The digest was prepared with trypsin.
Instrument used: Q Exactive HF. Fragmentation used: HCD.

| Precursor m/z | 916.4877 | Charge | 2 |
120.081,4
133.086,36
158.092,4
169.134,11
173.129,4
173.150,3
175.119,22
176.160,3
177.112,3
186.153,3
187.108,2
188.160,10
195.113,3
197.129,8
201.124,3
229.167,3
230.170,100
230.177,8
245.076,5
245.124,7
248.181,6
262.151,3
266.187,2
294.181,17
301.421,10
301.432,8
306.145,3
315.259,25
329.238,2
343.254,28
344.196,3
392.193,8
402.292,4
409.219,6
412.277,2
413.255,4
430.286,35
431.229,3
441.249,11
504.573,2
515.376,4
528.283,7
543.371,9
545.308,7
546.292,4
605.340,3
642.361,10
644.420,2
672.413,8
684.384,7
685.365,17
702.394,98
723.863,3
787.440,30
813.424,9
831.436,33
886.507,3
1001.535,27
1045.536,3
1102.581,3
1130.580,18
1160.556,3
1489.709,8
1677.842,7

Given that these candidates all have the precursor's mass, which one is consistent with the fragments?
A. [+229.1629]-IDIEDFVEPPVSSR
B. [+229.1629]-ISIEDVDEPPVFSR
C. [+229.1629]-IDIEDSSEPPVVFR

Option B: [+229.1629]-ISIEDVDEPPVFSR.

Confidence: 0.99
What each peak is: 175.119 [y1], 262.151 [y2], 409.219 [y3], 605.340 [y5], 702.394 [y6], 831.436 [y7], 1045.536 [y9], 1160.556 [y10], 1489.709 [y13], 343.254 [b1], 430.286 [b2], 543.371 [b3], 672.413 [b4], 787.440 [b5], 886.507 [b6], 1001.535 [b7], 1130.580 [b8], 158.092 [y1-NH3], 245.124 [y2-NH3], 392.193 [y3-NH3], 684.384 [y6-H2O], 685.365 [y6-NH3], 813.424 [y7-H2O], 412.277 [b2-H2O], 315.259 [a1], 402.292 [a2], 515.376 [a3], 644.420 [a4], 1102.581 [a8], 169.134 [int PV-CO], 173.129 [int SI-CO], 195.113 [int PP], 197.129 [int PV], 201.124 [int SI], 245.076 [int ED], 294.181 [int PPV], 344.196 [int PVF], 431.229 [int PVFS], 441.249 [int PPVF], 528.283 [int PPVFS], 120.081 [Imm-F], 230.170 [tag ion]